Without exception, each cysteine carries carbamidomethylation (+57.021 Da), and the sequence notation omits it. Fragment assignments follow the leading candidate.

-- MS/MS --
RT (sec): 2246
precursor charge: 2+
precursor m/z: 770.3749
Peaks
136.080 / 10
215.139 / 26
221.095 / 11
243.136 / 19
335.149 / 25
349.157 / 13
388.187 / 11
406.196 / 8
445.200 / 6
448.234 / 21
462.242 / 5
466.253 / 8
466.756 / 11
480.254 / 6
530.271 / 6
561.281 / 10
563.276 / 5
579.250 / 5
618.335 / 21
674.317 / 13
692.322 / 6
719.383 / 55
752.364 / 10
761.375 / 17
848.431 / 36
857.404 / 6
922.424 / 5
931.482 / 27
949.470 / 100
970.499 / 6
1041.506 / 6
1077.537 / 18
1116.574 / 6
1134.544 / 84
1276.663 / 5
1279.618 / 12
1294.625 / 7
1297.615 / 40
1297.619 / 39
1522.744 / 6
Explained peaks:
| m/z | ion |
|---|---|
| 335.149 | y2+ +CR |
| 448.234 | y3+ +I |
| 618.335 | y5+ +GL |
| 719.383 | y6+ +T |
| 848.431 | y7+ +E |
| 949.470 | y8+ +T |
| 1077.537 | y9+ +Q |
| 1134.544 | y10+ +G |
| 1297.619 | y11+ +Y |
| 243.136 | b2+ +EI |
| 406.196 | b3+ +Y |
| 692.322 | b6+ +GQT |
| 922.424 | b8+ +ET |
| 931.482 | y8-H2O+ |
| 530.271 | y9-H2O++ |
| 1279.618 | y11-H2O+ |
| 388.187 | b3-H2O+ |
| 445.200 | b4-H2O+ |
| 674.317 | b6-H2O+ |
| 215.139 | a2+ |
| 761.375 | p-H2O++ |
Putative peptide: EIYGQTETGLICR (prob. 99%)
Molecular formula: C65H106N18O23S
Precursor error: -3.0 ppm
Cleavages seen: 9 of 12
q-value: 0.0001
Measured neutral mass: 1538.735 Da
Order not fixed by the main ion series: E1-I2, G9-L10, C12-R13

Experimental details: Proteolytic enzyme: trypsin.